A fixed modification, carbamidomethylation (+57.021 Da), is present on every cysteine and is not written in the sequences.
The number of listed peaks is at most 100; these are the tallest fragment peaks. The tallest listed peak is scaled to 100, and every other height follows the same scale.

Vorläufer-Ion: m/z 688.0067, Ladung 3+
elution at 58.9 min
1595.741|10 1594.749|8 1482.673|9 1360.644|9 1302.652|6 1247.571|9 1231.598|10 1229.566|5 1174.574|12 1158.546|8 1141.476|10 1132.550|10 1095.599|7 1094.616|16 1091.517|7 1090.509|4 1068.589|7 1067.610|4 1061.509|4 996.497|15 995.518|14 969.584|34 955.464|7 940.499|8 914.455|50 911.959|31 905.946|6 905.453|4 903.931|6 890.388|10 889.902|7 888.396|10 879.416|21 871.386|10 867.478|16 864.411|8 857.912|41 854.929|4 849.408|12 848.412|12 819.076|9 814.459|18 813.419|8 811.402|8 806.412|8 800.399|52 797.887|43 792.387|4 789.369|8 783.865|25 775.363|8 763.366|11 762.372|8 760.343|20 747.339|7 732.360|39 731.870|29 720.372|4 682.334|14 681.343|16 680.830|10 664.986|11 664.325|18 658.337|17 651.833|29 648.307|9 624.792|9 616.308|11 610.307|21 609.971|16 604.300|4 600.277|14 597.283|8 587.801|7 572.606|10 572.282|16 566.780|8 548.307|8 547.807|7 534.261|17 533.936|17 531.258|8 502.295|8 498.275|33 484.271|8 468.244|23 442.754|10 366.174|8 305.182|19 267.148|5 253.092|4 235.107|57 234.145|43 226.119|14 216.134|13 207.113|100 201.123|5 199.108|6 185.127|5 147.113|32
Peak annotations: y1 (147.11); y2 (234.15); y3 (305.18); y4 (468.24); y5 (597.28); y6 (760.34); y11++ (658.34); y12++ (731.87); y13++ (800.40); y14++ (857.91); y15++ (914.46); y15+++ (609.97); y16+++ (664.33); b2 (235.11); b5 (600.28); b6 (747.34); b9 (1061.51); b9++ (531.26); b10++ (587.80); b11 (1302.65); b11++ (651.83); b13 (1594.75); b13++ (797.89); b14++ (879.42); y2-H2O (216.13); y7-NH3 (871.39); y14-NH3++ (849.41); y15-H2O++ (905.45); b13-NH3++ (789.37); a2 (207.11); a5 (572.28); p-NH3+++ (682.33); int AL (185.13); int DH (253.09); int LDH (366.17); y15+++ 13C (610.31); b13 13C (1595.74)
Assignment: AYLDHFSRALQYEYASK
Reliability: secure, 99%
Other possibilities: nothing close
Modifications: none | Formula: C95H136N24O28 | Theoretical neutral mass: 2060.9956 Da | Bonds covered: 14 of 16 | Protein match: Inactive hydroxysteroid dehydrogenase-like protein 1 (HSDL1, Q3SXM5) | Protein positions: 223-239 | Organism: Homo sapiens | Order taken from the database: S7-A9

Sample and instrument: Sampled organism(s): Homo sapiens. Sample conditions: strain: U2OS; treatment: hydroxyurea; time: 24 h; extract: His10-SUMO-2 conjugate purification (denaturing). Peptides were produced with trypsin as the protease. Fragmentation mode: HCD.